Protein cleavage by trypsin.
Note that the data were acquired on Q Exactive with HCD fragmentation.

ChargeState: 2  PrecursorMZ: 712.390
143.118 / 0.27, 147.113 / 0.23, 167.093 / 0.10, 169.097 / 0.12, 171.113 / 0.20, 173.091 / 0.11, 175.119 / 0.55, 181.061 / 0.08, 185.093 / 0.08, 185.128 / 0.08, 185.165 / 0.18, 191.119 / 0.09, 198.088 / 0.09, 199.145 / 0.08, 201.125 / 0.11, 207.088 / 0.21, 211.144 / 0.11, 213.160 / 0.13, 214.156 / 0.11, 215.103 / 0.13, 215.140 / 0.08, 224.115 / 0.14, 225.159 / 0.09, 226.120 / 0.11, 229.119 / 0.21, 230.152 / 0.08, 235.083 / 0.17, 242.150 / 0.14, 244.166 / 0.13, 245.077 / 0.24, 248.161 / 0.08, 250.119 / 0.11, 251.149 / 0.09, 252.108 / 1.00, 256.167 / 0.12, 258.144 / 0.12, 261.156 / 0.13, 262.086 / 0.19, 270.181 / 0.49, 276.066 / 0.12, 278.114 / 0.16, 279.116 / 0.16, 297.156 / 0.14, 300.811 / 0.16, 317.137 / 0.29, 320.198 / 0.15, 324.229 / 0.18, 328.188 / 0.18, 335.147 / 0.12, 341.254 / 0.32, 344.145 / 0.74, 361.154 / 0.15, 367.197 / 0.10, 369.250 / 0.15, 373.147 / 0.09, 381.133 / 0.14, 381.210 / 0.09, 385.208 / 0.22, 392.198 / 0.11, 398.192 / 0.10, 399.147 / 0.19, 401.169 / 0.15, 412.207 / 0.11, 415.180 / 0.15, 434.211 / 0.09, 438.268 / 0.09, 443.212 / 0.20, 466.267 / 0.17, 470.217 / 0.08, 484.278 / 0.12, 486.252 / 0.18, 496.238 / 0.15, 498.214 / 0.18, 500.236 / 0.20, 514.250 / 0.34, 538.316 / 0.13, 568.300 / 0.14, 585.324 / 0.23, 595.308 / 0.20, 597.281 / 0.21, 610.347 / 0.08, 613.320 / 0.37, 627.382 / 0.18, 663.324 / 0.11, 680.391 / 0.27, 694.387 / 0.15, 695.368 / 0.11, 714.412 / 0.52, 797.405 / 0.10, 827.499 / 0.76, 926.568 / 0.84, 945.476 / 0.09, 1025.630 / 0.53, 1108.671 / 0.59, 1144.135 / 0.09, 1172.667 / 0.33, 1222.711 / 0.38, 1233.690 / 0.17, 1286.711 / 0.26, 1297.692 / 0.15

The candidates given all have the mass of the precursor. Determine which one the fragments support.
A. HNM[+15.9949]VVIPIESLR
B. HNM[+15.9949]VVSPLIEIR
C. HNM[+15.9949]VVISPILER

C, i.e. HNM[+15.9949]VVISPILER. For the b and y ions, the match counts are 11 for A, 10 for B and 13 for C.

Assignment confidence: secure
Annotated peaks: b(2) = 252.108, y(8) = 926.568, y(7) = 827.499, y(10)-CH4SO = 1108.671, y(1) = 175.119, y(9) = 1025.630, y(6) = 714.412, y(11)-CH4SO = 1222.711, y(10) = 1172.667, precursor-CH4SO 2+ = 680.391, y(11) = 1286.711, b(5) = 597.281, b(3) = 399.147, b(4) = 498.214, y(5) = 627.382, int(PIL) = 324.229, b(2)-NH3 = 235.083, int(NM[+15.9949]V) = 361.154, a(2) = 224.115, b(3)-H2O = 381.133, b(3)-CH4SO = 335.147, b(7) = 797.405, a(4) = 470.217, y(5)-NH3 = 610.347